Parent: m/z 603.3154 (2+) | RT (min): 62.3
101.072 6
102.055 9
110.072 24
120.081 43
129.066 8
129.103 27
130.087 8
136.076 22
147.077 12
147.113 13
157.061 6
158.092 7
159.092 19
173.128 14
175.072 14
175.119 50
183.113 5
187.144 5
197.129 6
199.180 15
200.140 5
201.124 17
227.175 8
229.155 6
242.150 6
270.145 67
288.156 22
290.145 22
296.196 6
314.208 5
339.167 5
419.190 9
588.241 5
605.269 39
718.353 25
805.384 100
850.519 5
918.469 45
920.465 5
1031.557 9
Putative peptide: SSLLSLWEDR
Probability correct: 99%
Modifications: none; Mass error: +6.2 ppm; Share of listed intensity explained: 73%; Bond coverage: 8 of 9; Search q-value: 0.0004; Protein: Spectrin alpha chain (alpha-Spec, P13395); Residues: 453-462; Taxon: Drosophila melanogaster; Precursor neutral mass: 1204.616 Da; Stretches of unproven order: none
Fragment assignments:
101.072 6 ?
102.055 9 imm(E)
110.072 24 ?
120.081 43 ?
129.066 8 ?
129.103 27 ?
130.087 8 ?
136.076 22 ?
147.077 12 a2
147.113 13 ?
157.061 6 b2-H2O
158.092 7 y1-NH3
159.092 19 imm(W)
173.128 14 int(SL-CO)
175.072 14 b2
175.119 50 y1
183.113 5 int(SL-H2O)
187.144 5 ?
197.129 6 ?
199.180 15 int(LL-CO)
200.140 5 ?
201.124 17 int(SL)
227.175 8 int(LL)
229.155 6 ?
242.150 6 ?
270.145 67 b3-H2O
288.156 22 b3
290.145 22 y2
296.196 6 int(SLL-H2O)
314.208 5 int(SLL)
339.167 5 ?
419.190 9 y3
588.241 5 y4-NH3
605.269 39 y4
718.353 25 y5
805.384 100 y6
850.519 5 ?
918.469 45 y7
920.465 5 ?
1031.557 9 y8

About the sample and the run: Sample species: Drosophila melanogaster. Sample conditions: strain: w1118; material: ovary; genotype: wild type (control); time: 3-5 days old; treatment: Nxf3 immunoprecipitation; extract: anti-Nxf3 immunoprecipitate, on-bead trypsin digest. The proteins underwent trypsin digestion. For these measurements the instrument was Q Exactive HF and fragmentation was done by HCD.